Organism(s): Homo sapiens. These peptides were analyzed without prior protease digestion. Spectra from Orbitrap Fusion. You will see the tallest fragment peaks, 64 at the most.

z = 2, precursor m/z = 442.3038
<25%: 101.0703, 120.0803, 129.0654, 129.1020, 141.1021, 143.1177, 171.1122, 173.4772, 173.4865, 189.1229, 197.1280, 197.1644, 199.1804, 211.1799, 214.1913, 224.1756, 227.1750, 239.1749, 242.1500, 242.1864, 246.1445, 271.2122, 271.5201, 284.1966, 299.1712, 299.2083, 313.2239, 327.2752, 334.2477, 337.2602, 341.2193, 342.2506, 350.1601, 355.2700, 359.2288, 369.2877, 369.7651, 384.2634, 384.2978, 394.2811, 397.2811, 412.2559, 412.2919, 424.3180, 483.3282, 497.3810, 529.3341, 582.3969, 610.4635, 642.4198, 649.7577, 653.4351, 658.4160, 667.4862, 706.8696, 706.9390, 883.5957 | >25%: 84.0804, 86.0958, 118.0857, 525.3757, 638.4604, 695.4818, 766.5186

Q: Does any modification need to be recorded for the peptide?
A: Nope.

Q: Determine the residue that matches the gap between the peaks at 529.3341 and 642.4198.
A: Observed 113.0857, residue mass 113.0841, matched to leucine or isoleucine (L/I).

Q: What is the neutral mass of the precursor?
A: 882.593 Da, which is the difference m/z − 1.00728 multiplied by 2.

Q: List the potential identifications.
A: KLIGIIGAV (prob. 0.99)

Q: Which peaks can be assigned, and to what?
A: {"84.08": "Imm-K-NH3", "86.10": "Imm-L/I", "101.07": "internal GA-CO", "118.09": "y1", "129.07": "internal GA", "171.11": "y2-H2O", "189.12": "y2", "199.18": "internal LI-CO", "214.19": "a2", "224.18": "b2-H2O", "227.18": "internal LI", "242.15": "internal IGA", "242.19": "b2", "246.14": "y3", "284.20": "internal LIG", "327.28": "a3", "337.26": "b3-H2O", "341.22": "y4-H2O", "355.27": "b3", "359.23": "y4", "384.30": "a4", "394.28": "b4-H2O", "397.28": "internal LIGI", "412.29": "b4", "497.38": "a5", "525.38": "b5", "529.33": "y6", "610.46": "a6", "638.46": "b6", "642.42": "y7", "667.49": "a7", "695.48": "b7", "766.52": "b8", "883.60": "precursor"}

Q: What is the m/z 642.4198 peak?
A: It is y7 at m/z 642.4198: the last 7 residues (IGIIGAV), charge 1+.